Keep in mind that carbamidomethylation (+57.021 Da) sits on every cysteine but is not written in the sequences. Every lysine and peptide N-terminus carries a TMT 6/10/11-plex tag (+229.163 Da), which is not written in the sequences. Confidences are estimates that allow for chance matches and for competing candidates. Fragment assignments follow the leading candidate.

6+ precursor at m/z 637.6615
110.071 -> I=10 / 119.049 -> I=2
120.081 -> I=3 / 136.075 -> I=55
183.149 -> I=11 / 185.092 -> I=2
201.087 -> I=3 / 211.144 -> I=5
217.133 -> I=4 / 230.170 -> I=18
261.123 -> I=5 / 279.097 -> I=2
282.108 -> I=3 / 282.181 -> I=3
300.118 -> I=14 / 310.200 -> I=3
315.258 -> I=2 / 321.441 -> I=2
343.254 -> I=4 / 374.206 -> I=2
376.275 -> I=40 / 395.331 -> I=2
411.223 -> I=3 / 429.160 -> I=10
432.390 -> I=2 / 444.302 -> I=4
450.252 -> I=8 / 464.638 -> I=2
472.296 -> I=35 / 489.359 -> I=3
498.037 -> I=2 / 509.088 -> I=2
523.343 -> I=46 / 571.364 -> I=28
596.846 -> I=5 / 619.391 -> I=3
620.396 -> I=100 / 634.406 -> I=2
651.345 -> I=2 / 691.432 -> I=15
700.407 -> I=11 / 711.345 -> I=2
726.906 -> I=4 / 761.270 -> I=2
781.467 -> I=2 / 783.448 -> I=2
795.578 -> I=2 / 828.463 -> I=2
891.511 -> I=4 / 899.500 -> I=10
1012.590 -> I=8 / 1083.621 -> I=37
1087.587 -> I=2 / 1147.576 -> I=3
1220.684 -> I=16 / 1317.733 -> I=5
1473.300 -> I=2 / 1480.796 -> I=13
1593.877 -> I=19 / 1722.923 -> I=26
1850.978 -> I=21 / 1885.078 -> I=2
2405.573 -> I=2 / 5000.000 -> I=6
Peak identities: 376.28 -> y1 +K, 523.34 -> y2 +F, 620.40 -> y3 +P, 691.43 -> y4 +A, 891.51 -> y6 +AE, 343.25 -> b1 +I, 472.30 -> b2 +E, 571.36 -> b3 +V, 700.41 -> b4 +E, 828.46 -> b5 +Q, 899.50 -> b6 +A, 1012.59 -> b7 +L, 1083.62 -> b8 +A, 1220.68 -> b9 +H, 1317.73 -> b10 +P, 1480.80 -> b11 +Y, 1593.88 -> b12 +L, 1722.92 -> b13 +E, 1850.98 -> b14 +Q, 315.26 -> a1, 444.30 -> a2, 183.15 -> internal PI-28, 185.09 -> internal PS, 201.09 -> internal AE, 211.14 -> internal PI, 261.12 -> internal PY, 279.10 -> internal YD, 282.11 -> internal DPS-18, 282.18 -> internal PIA, 300.12 -> internal DPS, 374.21 -> internal PYL, 411.22 -> internal EPIA, 429.16 -> internal PSDE, 110.07 -> imm(H), 120.08 -> imm(F), 136.08 -> imm(Y), 230.17 -> whole tag
Best hit: IEVEQALAHPYLEQYYDPSDEPIAEAPFK, probability 0.99
Modified residues: only the fixed ones | Chemical formula: C171[13C]8H264N36[15N]2O54 | Calculated mass: 3819.9289 Da | Matched intensity: 89% | Protein: Mitogen-activated protein kinase 1 (MAPK1, P28482) | Residues: 302-330 | Taxon: Homo sapiens | Measured neutral mass: 3819.925 Da | Order not shown by the fragments: Y15-I23, A24-E25

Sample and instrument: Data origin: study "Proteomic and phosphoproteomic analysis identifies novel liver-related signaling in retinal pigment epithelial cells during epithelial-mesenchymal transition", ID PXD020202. Sample source (organism): Homo sapiens. Peptides were produced with trypsin as the protease. Analysis was carried out on Q Exactive. The software merged each recognised isotope cluster into one peak at charge 1.